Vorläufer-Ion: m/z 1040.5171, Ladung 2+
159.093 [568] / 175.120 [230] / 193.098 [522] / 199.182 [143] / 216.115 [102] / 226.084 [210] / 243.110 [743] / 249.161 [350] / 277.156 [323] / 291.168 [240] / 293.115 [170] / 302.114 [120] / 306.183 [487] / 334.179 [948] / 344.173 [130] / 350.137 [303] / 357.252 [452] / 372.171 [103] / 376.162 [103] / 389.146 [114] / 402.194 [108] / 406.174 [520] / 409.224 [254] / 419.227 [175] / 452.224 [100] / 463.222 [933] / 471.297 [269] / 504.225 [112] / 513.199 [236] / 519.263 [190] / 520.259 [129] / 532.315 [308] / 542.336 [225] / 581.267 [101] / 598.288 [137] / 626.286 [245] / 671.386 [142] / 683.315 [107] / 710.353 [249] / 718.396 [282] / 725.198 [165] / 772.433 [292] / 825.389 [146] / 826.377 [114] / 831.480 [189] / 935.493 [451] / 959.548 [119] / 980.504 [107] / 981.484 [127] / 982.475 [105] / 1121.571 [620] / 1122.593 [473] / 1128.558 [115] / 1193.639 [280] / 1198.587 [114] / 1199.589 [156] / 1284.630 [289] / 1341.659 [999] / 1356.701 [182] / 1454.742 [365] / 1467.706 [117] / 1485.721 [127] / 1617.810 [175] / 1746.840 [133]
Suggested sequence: (+57.02)-LYEYLGYWYTEANPLK
Estimated confidence: tentative, 60%
Alternatives: none found
Neutral mass: 2079.020 Da
Peak assignments: imm. W = 159.093 | int. YL-CO = 249.161 | int. YL = 277.156 | int. YE = 293.115 | a2 = 306.183 | b2 = 334.179 | y3 = 357.252 | b3 = 463.222 | y4 = 471.297 | int. LGYW = 520.259 | y5 = 542.336 | a4 = 598.288 | b4 = 626.286 | y7 = 772.433 | y8 = 935.493 | y9 = 1121.571 | y10 = 1284.630 | y11 = 1341.659 | y12 = 1454.742 | y13 = 1617.810 | y14 = 1746.840

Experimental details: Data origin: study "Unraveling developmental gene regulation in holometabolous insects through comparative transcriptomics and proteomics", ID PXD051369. The specimen is from Bombyx mori. Sample details: material: whole animal; time: egg, freshly laid (white); stage: egg. Cleaved with trypsin. Fragmentation by HCD; spectra measured on Orbitrap Exploris 480.